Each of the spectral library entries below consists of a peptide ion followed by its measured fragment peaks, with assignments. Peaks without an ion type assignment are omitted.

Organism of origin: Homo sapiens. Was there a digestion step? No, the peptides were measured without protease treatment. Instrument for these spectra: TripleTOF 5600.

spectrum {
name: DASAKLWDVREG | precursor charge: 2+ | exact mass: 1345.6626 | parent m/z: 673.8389
1160.589 (I=11) y(10)
1073.573 (I=11) y(9)
1002.539 (I=17) y(8)
887.423 (I=16) b(8)
874.449 (I=57) y(7)
761.361 (I=52) y(6)
586.327 (I=12) b(6)
575.282 (I=18) y(5)
568.311 (I=8) b(6)-H2O
460.257 (I=100) y(4)
344.158 (I=8) y(3)-NH3
327.127 (I=20) b(4)-H2O
274.106 (I=10) b(3)
256.093 (I=28) b(3)-H2O
187.068 (I=13) b(2)
}
Est. probability: 99%

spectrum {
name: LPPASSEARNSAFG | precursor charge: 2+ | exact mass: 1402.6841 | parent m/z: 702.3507
1290.614 (I=3) y(13)
1193.550 (I=100) y(12)
1181.594 (I=2) b(12)
1175.542 (I=18) y(12)-H2O
1025.470 (I=23) y(10)
938.435 (I=5) y(9)
851.401 (I=5) y(8)
722.363 (I=13) y(7)
651.322 (I=3) y(6)
645.810 (I=43) y(13)++
597.283 (I=7) y(12)++
266.151 (I=5) internal PPA
256.130 (I=4) internal PAS
223.112 (I=4) y(2)
211.145 (I=13) b(2)
183.148 (I=15) a(2)
120.081 (I=3) immonium F
}
Est. probability: 99%

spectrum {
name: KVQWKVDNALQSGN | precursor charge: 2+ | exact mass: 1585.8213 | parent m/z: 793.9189
1458.713 (I=66) y(13)
1310.739 (I=63) b(11)
1182.666 (I=87) b(10)
1069.590 (I=70) b(9)
884.487 (I=89) b(7)
785.409 (I=100) parent-NH3++
769.459 (I=59) b(6)
542.302 (I=85) b(4)
405.176 (I=60) y(4)
356.232 (I=93) b(3)
339.205 (I=67) b(3)-NH3
277.119 (I=87) y(3)
133.060 (I=96) y(1)
}
Est. probability: 99%

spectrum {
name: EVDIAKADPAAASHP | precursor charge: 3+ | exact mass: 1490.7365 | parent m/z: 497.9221
1491.757 (I=52) parent
1263.643 (I=59) y(13)
1035.524 (I=36) y(11)
992.507 (I=13) b(10)-H2O
921.472 (I=32) b(9)-H2O
842.438 (I=7) b(8)
836.394 (I=9) y(9)
824.423 (I=100) b(8)-H2O
765.358 (I=6) y(8)
709.386 (I=6) b(7)-H2O
650.330 (I=53) y(7)
553.277 (I=25) y(6)
535.264 (I=16) y(6)-H2O
510.258 (I=11) b(5)-H2O
482.750 (I=5) y(10)++
482.238 (I=73) y(5)
439.223 (I=18) b(4)-H2O
411.202 (I=28) y(4)
398.206 (I=4) internal PAAAS
386.206 (I=23) internal AKAD
367.174 (I=19) internal AASH
326.135 (I=10) b(3)-H2O
315.168 (I=14) internal KAD
311.171 (I=5) internal PAAA
296.137 (I=10) internal ASH
253.129 (I=9) y(2)
240.134 (I=5) internal PAA
235.119 (I=10) y(2)-H2O
229.119 (I=13) b(2)
211.109 (I=12) b(2)-H2O
201.123 (I=47) a(2)
110.073 (I=15) immonium H
}
Est. probability: 99%